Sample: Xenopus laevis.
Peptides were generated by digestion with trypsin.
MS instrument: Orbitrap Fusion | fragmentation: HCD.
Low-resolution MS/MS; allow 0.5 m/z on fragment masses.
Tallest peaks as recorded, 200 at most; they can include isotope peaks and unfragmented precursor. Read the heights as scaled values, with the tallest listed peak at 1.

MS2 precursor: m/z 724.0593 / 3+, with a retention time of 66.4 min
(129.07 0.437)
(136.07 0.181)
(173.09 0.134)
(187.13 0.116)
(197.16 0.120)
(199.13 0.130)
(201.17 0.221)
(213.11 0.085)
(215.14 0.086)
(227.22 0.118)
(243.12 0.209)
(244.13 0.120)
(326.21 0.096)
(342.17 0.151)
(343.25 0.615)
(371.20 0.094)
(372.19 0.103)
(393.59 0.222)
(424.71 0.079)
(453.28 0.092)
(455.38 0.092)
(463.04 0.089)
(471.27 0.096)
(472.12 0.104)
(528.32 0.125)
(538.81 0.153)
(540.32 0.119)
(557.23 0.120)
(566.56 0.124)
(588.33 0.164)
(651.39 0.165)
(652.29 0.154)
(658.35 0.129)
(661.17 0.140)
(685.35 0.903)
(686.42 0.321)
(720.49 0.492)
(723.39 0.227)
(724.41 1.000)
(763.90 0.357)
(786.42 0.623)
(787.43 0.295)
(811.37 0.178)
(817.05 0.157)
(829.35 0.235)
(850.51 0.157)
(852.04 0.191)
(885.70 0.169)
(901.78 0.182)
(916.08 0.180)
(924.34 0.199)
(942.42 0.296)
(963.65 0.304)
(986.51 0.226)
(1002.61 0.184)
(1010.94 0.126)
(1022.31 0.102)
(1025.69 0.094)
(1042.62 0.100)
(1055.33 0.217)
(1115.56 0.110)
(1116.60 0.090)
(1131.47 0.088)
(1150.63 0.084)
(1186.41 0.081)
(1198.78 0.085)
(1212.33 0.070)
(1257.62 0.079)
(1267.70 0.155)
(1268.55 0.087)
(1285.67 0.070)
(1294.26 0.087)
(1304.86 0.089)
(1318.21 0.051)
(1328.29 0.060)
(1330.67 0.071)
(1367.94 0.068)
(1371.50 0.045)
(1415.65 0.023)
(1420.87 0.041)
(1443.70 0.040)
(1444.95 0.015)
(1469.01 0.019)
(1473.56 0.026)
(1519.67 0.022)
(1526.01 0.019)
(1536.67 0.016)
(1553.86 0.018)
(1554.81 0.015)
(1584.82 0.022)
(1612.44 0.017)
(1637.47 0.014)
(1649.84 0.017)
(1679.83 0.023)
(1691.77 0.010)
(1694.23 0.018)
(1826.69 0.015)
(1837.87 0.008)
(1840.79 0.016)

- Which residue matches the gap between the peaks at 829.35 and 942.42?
  Taking the difference yields 113.07, in agreement with leucine or isoleucine (L/I), residue mass 113.08.

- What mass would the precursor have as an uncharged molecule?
  2169.156 Da, calculated as (m/z − 1.00728) × 3.

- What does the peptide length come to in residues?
  19 residues.

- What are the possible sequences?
  1. [Acetyl]-ADLEKETLLETVTPGEVRK	98%

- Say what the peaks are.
  129.07: y1-H2O, 342.17: b3, 343.25: y6^2, 393.59: y7^2, 471.27: b4, 528.32: b9^2, 588.33: y5, 685.35: y6, 686.42: y6 iso1, 786.42: y7, 787.43: y7 iso1, 811.37: b7-H2O or b15-H2O^2, 829.35: b7, 850.51: y15^2, 924.34: b8-H2O, 942.42: b8, 986.51: y9, 1115.56: y10, 1116.60: y10 iso1, 1285.67: b11, 1553.86: y14-H2O, 1554.81: y14-H2O iso1